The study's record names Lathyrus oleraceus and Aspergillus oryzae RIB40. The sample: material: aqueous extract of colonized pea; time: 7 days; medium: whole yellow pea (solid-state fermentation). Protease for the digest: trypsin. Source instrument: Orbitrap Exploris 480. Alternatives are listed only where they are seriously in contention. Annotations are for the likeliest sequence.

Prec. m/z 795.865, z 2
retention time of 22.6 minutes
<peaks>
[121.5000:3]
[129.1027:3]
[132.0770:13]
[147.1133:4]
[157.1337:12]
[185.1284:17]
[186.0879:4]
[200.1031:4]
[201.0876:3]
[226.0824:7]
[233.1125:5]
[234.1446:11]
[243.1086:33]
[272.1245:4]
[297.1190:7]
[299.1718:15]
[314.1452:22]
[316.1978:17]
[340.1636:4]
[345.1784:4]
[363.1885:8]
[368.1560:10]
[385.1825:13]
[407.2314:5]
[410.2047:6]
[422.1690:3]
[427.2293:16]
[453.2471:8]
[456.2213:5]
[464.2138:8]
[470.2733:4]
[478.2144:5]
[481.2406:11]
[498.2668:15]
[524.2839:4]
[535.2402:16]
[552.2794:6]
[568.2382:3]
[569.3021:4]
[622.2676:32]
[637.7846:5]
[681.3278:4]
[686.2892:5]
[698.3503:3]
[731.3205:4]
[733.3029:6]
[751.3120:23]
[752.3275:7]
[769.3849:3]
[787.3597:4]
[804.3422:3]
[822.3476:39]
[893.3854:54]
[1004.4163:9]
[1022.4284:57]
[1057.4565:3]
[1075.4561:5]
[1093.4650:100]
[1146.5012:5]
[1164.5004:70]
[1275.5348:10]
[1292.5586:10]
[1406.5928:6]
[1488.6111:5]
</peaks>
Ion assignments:
147.1133 → y1
234.1446 → y2
363.1885 → y3
478.2144 → y4
535.2402 → y5
622.2676 → y6
751.3120 → y7
822.3476 → y8
893.3854 → y9
1022.4284 → y10
1093.4650 → y11
1164.5004 → y12
1292.5586 → y13
1406.5928 → y14
185.1284 → b2
299.1718 → b3
427.2293 → b4
498.2668 → b5
569.3021 → b6
698.3503 → b7
769.3849 → b8
129.1027 → y1-H2O
345.1784 → y3-H2O
733.3029 → y7-H2O
804.3422 → y8-H2O
1004.4163 → y10-H2O
1075.4561 → y11-H2O
1146.5012 → y12-H2O
1275.5348 → y13-NH3
637.7846 → y13-H2O²⁺
410.2047 → b4-NH3
481.2406 → b5-NH3
552.2794 → b6-NH3
157.1337 → a2
470.2733 → a5
787.3597 → p-NH3²⁺
186.0879 → int AN
200.1031 → int QA
201.0876 → int AE
243.1086 → int NQ
272.1245 → int AAE
314.1452 → int ANQ
385.1825 → int ANQA
Best match: LANQAAEAAESGDESK
Conf.: very strong
Mods: none | Molecular formula: C63H103N19O29 | Theoretical neutral mass: 1589.7169 Da | Bond coverage: 14 of 15 | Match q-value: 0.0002 | Source protein: Neutral protease 2 (AO090010000493, P46076) | Precursor neutral mass: 1589.715 Da | Stretches of unproven order: L1-A2